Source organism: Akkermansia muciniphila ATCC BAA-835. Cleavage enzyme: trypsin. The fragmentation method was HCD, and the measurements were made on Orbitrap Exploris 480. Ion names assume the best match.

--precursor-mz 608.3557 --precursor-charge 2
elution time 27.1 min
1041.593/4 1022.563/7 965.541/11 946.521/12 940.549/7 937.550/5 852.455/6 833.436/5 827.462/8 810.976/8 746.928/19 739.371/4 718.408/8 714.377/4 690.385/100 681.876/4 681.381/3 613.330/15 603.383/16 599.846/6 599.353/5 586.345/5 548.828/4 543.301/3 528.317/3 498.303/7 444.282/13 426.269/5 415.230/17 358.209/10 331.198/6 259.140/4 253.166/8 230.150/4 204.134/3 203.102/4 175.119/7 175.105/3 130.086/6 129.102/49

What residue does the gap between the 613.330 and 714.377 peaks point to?
The difference is 101.047, which corresponds to threonine (T), residue mass 101.048.

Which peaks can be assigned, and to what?
175.119 y1+; 603.383 y5+; 718.408 y6+; 833.436 y7+; 946.521 y8+; 498.303 b4+; 613.330 b5+; 714.377 b6+; 827.462 b7+; 940.549 b8+; 1041.593 b9+; 259.140 y2-NH3+; 543.301 y9-NH3++; 253.166 b2-NH3+; 599.353 p-H2O++; 599.846 p-NH3++

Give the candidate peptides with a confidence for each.
LRLDDTILTR
Confidence in the match: 0.99

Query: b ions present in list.
b4, b5, b6, b7, b8 and b9.

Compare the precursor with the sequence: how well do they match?
Calculation gives m/z 608.3564, hence an error of -1.2 ppm.

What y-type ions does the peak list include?
y1, y5, y6, y7 and y8.